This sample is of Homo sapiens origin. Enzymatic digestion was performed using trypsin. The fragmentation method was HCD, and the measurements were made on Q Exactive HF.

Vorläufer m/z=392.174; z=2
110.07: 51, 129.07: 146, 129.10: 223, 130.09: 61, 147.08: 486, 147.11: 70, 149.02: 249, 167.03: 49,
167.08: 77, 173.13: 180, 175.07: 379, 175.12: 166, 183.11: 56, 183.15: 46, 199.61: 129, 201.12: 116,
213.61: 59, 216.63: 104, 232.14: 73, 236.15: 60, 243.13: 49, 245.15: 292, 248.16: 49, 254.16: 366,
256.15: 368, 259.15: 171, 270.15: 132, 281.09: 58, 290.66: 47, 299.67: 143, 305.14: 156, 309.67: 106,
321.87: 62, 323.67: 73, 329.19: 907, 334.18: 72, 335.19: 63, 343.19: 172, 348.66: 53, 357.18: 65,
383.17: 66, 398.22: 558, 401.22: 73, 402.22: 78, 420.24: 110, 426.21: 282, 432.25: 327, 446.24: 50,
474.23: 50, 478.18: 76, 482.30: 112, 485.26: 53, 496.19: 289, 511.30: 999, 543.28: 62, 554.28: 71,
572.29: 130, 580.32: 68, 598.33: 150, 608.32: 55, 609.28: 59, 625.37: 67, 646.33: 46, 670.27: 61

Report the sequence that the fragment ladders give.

Given a precursor m/z of 392.174 and a charge of 2+, the neutral mass equals 782.333 Da.

y ladder from the C-terminus, baseline water + proton = 19.018:
y1 175.12: +156.10 = R
y2 232.14: +57.02 = G
y3 329.19: +97.05 = P
y4 496.19: +167.00 = S(+79.97)
y5 609.28: +113.09 = L/I
Gap between the last y ion and the whole peptide (MH+): 174.06 = tentatively S + S

Result: [gap 174.06]LS[Phospho]PGR, incomplete where a mass is shown. Read L as L or I.

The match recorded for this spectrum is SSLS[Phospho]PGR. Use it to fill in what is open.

SS accounts for the 174.06 gap (calc. 174.064).
Total: 782.332 Da calculated, 782.333 Da from the precursor.

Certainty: almost certain, 99%
Fragment ions: a2 147.08, internal SL-28 173.13, b2 175.07, y1 175.12, internal SL-18 183.11, y4-98^2+ 199.61, internal SL 201.12, y2 232.14, y5-98^2+ 256.15, b3-18 270.15, internal LS[Phospho] 281.09, y6-98^2+ 299.67, y5^2+ 305.14, y3 329.19, parent-98^2+ 343.19, y6^2+ 348.66, b4-98 357.18, parent-18^2+ 383.17, y4-98 398.22, y4-18 478.18, y4 496.19, y5-98 511.30, y6-98 598.33, y5 609.28